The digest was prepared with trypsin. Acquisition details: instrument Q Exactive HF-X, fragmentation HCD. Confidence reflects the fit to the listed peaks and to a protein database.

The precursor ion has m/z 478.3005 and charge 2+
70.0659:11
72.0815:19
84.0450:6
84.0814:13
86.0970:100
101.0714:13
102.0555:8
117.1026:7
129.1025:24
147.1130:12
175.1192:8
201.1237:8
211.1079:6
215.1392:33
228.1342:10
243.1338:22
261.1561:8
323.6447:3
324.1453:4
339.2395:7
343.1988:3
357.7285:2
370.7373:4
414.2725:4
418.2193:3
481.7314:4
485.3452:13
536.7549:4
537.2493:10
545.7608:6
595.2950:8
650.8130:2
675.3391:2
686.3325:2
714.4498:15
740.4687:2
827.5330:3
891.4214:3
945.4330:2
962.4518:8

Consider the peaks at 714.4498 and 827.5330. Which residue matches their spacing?
They sit 113.0832 apart, and that matches leucine or isoleucine (L/I) (residue mass 113.0841).

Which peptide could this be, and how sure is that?
GAITQPLKK, almost certain, 98%

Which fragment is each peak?
86.0970 [L/I immonium], 215.1392 [internal IT], 129.1025 [y1-H2O+], 714.4498 [y6+], 485.3452 [y4+], 101.0714 [a2+], 84.0814 [K-NH3 immonium], 147.1130 [y1+], 70.0659 [P immonium], 339.2395 [internal PLK], 84.0450 [Q-NH3 immonium], 414.2725 [y7++], 827.5330 [y7+], 343.1988 [b4+], 357.7285 [y6++]

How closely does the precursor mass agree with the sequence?
Since the calculated m/z is 478.3004, the error works out to +0.2 ppm.